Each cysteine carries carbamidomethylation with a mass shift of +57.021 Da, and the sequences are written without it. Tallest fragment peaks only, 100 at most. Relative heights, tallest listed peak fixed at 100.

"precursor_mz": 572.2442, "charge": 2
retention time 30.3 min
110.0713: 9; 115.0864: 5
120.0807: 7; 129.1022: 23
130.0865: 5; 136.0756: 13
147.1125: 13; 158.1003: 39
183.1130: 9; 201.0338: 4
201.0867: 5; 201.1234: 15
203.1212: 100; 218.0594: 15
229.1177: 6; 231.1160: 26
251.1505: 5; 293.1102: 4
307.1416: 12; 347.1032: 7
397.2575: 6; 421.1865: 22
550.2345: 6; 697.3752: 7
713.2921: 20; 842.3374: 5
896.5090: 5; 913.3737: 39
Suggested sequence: MVAEYENCK
Assignment confidence: 99%
Molecular formula: C47H74N12O17S2
Calculated monoisotopic mass: 1142.4736 Da
Precursor error: +0.2 ppm
Share of listed intensity explained: 67%
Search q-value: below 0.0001
Taxon: Solanum lycopersicum
Order not fixed by the main ion series: M1-V2
Identified fragments: 147.1125: y1, 307.1416: y2, 421.1865: y3, 550.2345: y4, 713.2921: y5, 842.3374: y6, 913.3737: y7, 231.1160: b2, 129.1022: y1-H2O, 130.0865: y1-NH3, 203.1212: a2, 201.0867: internal AE, 136.0756: Y immonium

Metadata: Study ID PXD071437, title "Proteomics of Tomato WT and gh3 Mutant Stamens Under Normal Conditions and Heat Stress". Derived from Solanum lycopersicum. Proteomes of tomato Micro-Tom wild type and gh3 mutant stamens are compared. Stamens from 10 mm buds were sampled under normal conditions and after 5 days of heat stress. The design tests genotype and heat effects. Experimental condition: strain: Micro-Tom; material: stamens from 10 mm floral buds. Protease for the digest: trypsin. Source instrument: Q Exactive.